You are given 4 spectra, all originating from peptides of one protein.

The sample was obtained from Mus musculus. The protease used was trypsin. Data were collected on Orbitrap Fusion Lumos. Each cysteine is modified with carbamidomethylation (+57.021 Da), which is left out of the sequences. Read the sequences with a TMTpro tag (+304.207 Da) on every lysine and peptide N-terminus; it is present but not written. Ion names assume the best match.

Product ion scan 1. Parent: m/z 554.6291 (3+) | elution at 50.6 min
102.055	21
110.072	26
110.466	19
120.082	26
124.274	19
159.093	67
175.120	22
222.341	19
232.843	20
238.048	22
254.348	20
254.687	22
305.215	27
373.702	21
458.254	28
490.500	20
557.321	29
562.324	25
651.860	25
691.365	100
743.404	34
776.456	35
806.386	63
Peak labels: y1 at 175.12, y3 at 458.25, y4 at 557.32, y5 at 743.40, b2 at 562.32, b3 at 691.37, b4 at 806.39, immonium E at 102.06, immonium W at 159.09, intact tag at 305.22
Interpretation: EQEDLWVWPR
Confidence: confident, 99%

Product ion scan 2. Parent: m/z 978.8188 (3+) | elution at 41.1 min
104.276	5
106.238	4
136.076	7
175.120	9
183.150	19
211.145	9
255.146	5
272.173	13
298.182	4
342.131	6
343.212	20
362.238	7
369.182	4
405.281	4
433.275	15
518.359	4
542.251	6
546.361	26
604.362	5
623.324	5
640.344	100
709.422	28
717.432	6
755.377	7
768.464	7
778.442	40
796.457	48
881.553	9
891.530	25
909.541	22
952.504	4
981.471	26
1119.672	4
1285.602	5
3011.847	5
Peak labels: y1 at 175.12, y2 at 272.17, y3 at 343.21, y6 at 640.34, y7 at 755.38, y9 at 981.47, b1 at 362.24, b2 at 433.28, b3 at 546.36, b4 at 709.42, b5 at 796.46, b6 at 909.54, b8 at 1119.67, y2-17 at 255.15, y6-17 at 623.32, y7-18^2+ at 369.18, b5-18 at 778.44, b6-18 at 891.53, a2 at 405.28, a3 at 518.36, a5 at 768.46, int. IP-28 at 183.15, int. IP at 211.15, int. PED at 342.13, int. PISED at 542.25, immonium Y at 136.08
Interpretation: GAIYSIPISEDGGGGSSTPEDPAEAPR
Confidence: confident, 99%

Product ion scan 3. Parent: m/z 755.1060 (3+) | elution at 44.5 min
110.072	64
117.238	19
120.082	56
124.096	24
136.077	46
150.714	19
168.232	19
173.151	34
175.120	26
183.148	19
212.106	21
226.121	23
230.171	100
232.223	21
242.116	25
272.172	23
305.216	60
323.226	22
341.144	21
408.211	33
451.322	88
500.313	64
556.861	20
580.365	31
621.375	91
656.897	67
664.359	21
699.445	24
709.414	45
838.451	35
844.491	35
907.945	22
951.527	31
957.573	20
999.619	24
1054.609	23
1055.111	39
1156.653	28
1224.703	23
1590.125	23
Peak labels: y1 at 451.32, y2 at 580.37, y3 at 709.41, y4 at 838.45, y5 at 951.53, b3 at 999.62, b3^2+ at 500.31, b4^2+ at 556.86, b5^2+ at 621.38, b6^2+ at 656.90, b5-17 at 1224.70, immonium F at 120.08, intact tag at 305.22
Interpretation: FKDLEALEEEK
Confidence: confident, 99%

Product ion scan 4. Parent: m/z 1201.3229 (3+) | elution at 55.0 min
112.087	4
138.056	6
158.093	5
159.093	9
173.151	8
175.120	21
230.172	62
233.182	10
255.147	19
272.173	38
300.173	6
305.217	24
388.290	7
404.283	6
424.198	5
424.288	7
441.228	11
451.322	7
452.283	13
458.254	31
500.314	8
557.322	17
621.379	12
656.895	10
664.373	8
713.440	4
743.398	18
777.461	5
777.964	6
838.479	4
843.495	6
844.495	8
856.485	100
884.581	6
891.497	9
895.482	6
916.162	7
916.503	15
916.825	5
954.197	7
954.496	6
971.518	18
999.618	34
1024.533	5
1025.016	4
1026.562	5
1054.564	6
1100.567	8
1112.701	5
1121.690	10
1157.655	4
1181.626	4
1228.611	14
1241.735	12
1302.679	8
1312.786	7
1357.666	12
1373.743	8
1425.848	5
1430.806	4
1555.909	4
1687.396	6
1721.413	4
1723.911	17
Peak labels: y1 at 175.12, y2 at 272.17, y3 at 458.25, y4 at 557.32, y5 at 743.40, y6 at 856.49, y7 at 971.52, y8 at 1100.57, y9 at 1228.61, y10 at 1357.67, y11^2+ at 895.48, y13^2+ at 1024.53, b1 at 452.28, b2 at 884.58, b3 at 999.62, b3^2+ at 500.31, b4 at 1112.70, b5 at 1241.74, b5^2+ at 621.38, b6 at 1312.79, b6^2+ at 656.90, b7 at 1425.85, b7^2+ at 713.44, b8^2+ at 777.96, b15^2+ at 1373.74, y1-17 at 158.09, y2-17 at 255.15, y3-17 at 441.23, y7-17 at 954.50, a1 at 424.29, int. LW at 300.17, immonium R-17 at 112.09, immonium W at 159.09, intact tag at 305.22
Interpretation: FKDLEALEEEKEQEDLWVWPR
Confidence: confident, 99%

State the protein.
Brevican core protein (Bcan, Q61361).

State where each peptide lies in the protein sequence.
GAIYSIPISEDGGGGSSTPEDPAEAPR (398-424), FKDLEALEEEK (454-464), FKDLEALEEEKEQEDLWVWPR (454-474), EQEDLWVWPR (465-474).

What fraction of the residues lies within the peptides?
Of 883 residues, they cover 48 (5%).